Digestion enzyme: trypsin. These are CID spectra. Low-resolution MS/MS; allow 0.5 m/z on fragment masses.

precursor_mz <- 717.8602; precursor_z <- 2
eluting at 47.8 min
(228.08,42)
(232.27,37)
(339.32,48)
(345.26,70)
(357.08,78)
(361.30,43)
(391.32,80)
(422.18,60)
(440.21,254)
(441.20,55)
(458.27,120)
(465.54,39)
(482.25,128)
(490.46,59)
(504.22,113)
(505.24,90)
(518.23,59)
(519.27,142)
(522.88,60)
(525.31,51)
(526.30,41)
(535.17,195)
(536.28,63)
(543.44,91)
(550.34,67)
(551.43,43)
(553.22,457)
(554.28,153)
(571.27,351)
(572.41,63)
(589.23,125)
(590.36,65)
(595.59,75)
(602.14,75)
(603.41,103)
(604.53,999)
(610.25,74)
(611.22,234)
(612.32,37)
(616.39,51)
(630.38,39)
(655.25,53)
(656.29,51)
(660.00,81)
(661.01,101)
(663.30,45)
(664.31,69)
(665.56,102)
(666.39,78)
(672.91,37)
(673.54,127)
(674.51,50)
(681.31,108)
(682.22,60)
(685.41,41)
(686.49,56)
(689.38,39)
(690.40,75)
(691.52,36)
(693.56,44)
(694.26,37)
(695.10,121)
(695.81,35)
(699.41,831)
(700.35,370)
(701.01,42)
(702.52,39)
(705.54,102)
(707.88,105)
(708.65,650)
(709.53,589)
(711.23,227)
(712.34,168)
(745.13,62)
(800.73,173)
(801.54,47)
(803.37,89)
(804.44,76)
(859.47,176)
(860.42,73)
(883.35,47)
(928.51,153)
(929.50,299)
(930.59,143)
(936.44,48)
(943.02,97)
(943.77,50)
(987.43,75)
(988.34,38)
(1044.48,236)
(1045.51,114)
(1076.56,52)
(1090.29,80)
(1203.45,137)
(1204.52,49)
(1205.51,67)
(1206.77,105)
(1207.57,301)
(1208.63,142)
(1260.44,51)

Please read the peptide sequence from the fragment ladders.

The neutral mass calculated from the precursor m/z 717.8602 and charge 2+ is 1433.706 Da.

y ladder (C-terminus first), start = water + proton (19.018):
y 345.26: +326.24 = perhaps Y + Y
y 482.25: +136.99 = H
y 611.22: +128.97 = E
y 712.34: +101.12 = T
y 859.47: +147.13 = F
y 987.43: +127.96 = K/Q
y 1044.48: +57.05 = G
y 1207.57: +163.09 = Y
Step from the final y ion to the whole peptide (MH+): 227.14 = a gap (could be A + R, or K/Q + V, or L/I + N, in either order)

b series | from N-terminus | start H+ (1.007):
b2 228.08: +227.07 = a gap (could be A + R, or K/Q + V, or L/I + N, in either order)
b 1203.45: +975.37 = a stretch of undetermined residues
From the last b ion to the whole peptide (MH+, less water): 213.25 = a gap (could be G + R, or N + V, in either order)

Across the two ladders, b 1203.45 to the complement of y 345.26: 112.99 = L/I

From these steps alone: (227.07 Da)YG(K/Q)FTEHL(213.25 Da). Each L may be isoleucine.

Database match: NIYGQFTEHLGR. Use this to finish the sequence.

NI accounts for the 227.07 gap (calc. 227.127).
GR accounts for the 213.25 gap (calc. 213.123).
Calculated mass 1433.705 Da; observed 1433.706 Da.

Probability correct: 99%
Peak identities: y3 +LGR 345.26, y4 +H 482.25, y5 +E 611.22, y6 +T 712.34, y7 +F 859.47, y8 +Q 987.43, y9 +G 1044.48, y10 +Y 1207.57, y10++ 604.53, y11++ +I 661.01, b2 +NI 228.08, b10 1203.45, y6-H2O 694.26, b8-NH3 936.44, p-H2O++ 708.65, y5 iso1 612.32, y7 iso1 860.42, y8 iso1 988.34, y9 iso1 1045.51, b10 iso1 1204.52, y10 iso1 1208.63